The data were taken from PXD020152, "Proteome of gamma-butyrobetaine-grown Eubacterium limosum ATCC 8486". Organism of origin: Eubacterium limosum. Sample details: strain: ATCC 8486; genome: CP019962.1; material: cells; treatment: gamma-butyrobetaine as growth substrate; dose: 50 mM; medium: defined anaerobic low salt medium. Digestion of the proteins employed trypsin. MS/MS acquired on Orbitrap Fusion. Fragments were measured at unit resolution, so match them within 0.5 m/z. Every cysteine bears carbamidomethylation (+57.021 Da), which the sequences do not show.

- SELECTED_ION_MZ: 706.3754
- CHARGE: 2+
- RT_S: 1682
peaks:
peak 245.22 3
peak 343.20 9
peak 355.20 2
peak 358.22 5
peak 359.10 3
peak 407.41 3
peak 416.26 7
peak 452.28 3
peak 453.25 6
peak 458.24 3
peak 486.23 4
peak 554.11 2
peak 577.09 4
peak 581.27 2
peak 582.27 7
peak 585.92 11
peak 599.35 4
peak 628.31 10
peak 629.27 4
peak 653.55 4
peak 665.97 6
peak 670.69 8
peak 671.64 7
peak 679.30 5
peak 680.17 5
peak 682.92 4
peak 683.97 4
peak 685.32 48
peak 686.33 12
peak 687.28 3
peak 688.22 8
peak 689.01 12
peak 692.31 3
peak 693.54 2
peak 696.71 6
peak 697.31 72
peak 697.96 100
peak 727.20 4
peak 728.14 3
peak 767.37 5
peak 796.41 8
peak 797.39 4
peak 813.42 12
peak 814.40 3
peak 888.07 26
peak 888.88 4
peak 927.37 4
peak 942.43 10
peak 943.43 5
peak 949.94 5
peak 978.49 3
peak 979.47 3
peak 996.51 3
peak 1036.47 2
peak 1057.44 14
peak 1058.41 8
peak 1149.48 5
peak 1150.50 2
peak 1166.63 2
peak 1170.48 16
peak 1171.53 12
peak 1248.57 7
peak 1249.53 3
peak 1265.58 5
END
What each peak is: 416.26 y4+, 628.31 y6+, 685.32 y7+, 343.20 y7++, 813.42 y8+, 942.43 y9+, 1057.44 y10+, 1170.48 y11+, 585.92 y11++, 355.20 b3+, 599.35 b5+, 727.20 b6+, 996.51 b9+, 1166.63 b11+, 796.41 y8-NH3+, 452.28 b4-H2O+, 453.25 b4-NH3+, 581.27 b5-H2O+, 582.27 b5-NH3+, 767.37 b7-NH3+, 978.49 b9-H2O+, 1036.47 b10-NH3+, 1149.48 b11-NH3+, 1248.57 b12-NH3+, 697.31 p-H2O++, 629.27 y6+ iso1, 686.33 y7+ iso1, 797.39 y8-NH3+ iso1, 814.40 y8+ iso1, 943.43 y9+ iso1, 1058.41 y10+ iso1, 1150.50 b11-NH3+ iso1, 1171.53 y11+ iso1, 1249.53 b12-NH3+ iso1
Top hit: QILDEQGPDGLVK
Conf.: firm, 99%
Not ruled out: none
Error: +0.6 ppm | Matched intensity: 56% | Bonds covered: 8 of 12 | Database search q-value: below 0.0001 | Stretches of unproven order: Q1-I2, P8-D9, G10-L11, V12-K13